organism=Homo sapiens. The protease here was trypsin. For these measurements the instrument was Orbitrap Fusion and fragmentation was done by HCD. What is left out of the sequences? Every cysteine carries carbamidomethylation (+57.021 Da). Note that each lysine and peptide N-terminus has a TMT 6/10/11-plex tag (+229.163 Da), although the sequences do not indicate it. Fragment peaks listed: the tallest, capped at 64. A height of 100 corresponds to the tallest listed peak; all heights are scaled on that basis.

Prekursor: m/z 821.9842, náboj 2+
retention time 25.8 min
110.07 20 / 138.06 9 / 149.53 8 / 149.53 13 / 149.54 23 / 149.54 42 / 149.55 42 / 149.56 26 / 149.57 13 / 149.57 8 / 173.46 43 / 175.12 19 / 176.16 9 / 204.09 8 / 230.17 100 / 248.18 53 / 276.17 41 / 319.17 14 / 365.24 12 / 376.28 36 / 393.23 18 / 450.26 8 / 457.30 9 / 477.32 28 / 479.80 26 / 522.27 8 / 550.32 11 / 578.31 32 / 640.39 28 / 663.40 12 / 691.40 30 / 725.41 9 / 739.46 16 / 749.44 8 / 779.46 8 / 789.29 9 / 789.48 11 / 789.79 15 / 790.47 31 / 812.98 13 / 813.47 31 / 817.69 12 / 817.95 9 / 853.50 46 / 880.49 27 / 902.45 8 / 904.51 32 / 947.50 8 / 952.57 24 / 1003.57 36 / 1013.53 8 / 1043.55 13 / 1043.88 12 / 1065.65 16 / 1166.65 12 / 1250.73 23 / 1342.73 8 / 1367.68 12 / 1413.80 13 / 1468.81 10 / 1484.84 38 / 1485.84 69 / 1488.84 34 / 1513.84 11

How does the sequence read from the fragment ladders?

Given a precursor m/z of 821.9842 and a charge of 2+, the neutral mass equals 1641.954 Da.

The y-ion series, read from the C-terminus, with a start of 19.018 (water plus a proton):
y1 376.28: +357.26 = K(+229.16)
y2 477.32: +101.04 = T
y3 640.39: +163.07 = Y
y4 739.46: +99.07 = V
y5 853.50: +114.04 = N
y6 952.57: +99.07 = V
y7 1065.65: +113.08 = L/I
y9 1250.73: +185.08 = perhaps A + N, or G + Q (order unknown)
Remainder from the last y ion to MH+: 392.23 = Y with the terminal +229.16

b series (read from the N-terminus; start 1.007, a proton):
b1 393.23: +392.22 = Y with the terminal +229.16
b2 450.26: +57.03 = G
b3 578.31: +128.05 = Q
b4 691.40: +113.09 = L/I
b5 790.47: +99.07 = V
b6 904.51: +114.04 = N
b7 1003.57: +99.06 = V
b8 1166.65: +163.08 = Y
Spacing between the final b ion and MH+ minus water: 458.30 = perhaps K(+229.16) + T (order unknown)

matched_peptide = YGQLVNVYTK; calculated_mass = 1641.950 Da. The mass differences alone cannot distinguish L from I.

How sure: very strong, 99%
Peak identities:
  376.28 y1+ +K
  477.32 y2+ +T
  640.39 y3+ +Y
  739.46 y4+ +V
  853.50 y5+ +N
  952.57 y6+ +V
  1065.65 y7+ +L
  1250.73 y9+ +GQ
  393.23 b1+ +Y
  450.26 b2+ +G
  578.31 b3+ +Q
  691.40 b4+ +L
  790.47 b5+ +V
  904.51 b6+ +N
  1003.57 b7+ +V
  1166.65 b8+ +Y
  365.24 a1+
  550.32 a3+
  663.40 a4+
  812.98 precursor-H2O++
  813.47 precursor-NH3++
  230.17 intact tag